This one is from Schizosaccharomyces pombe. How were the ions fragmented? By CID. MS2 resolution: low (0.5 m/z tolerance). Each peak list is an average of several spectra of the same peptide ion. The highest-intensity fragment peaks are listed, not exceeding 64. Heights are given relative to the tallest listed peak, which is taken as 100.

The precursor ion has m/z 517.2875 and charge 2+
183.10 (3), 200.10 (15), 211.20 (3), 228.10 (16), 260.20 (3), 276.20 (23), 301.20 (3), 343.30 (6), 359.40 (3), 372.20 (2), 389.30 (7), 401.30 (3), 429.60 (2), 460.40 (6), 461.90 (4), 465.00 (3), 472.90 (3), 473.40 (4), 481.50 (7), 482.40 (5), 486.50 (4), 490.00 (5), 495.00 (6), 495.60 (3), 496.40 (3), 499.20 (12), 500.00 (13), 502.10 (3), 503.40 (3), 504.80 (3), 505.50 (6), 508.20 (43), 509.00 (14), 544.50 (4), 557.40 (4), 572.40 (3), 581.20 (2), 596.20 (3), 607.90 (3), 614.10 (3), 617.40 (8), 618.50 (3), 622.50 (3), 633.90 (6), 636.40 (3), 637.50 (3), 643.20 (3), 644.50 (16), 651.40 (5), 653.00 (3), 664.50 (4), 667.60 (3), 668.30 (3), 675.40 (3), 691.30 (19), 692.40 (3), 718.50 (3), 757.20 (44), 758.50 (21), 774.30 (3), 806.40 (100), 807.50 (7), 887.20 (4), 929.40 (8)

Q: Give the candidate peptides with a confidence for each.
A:
#1 NLDFNAVIK 99%

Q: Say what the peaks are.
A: y2 +IK (260.20), y3 +V (359.40), y6 +FNA (691.30), y7 +D (806.40), b2 +NL (228.10), b6 (675.40), b7 +V (774.30), b2-NH3 (211.20), b7-NH3 (757.20), a2 (200.10), p-H2O²⁺ (508.20), y6 13C (692.40), y7 13C (807.50)

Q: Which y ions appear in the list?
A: y2, y3, y6 and y7.

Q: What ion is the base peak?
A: m/z 806.40 represents y7, namely the last 7 residues (DFNAVIK), charge 1+.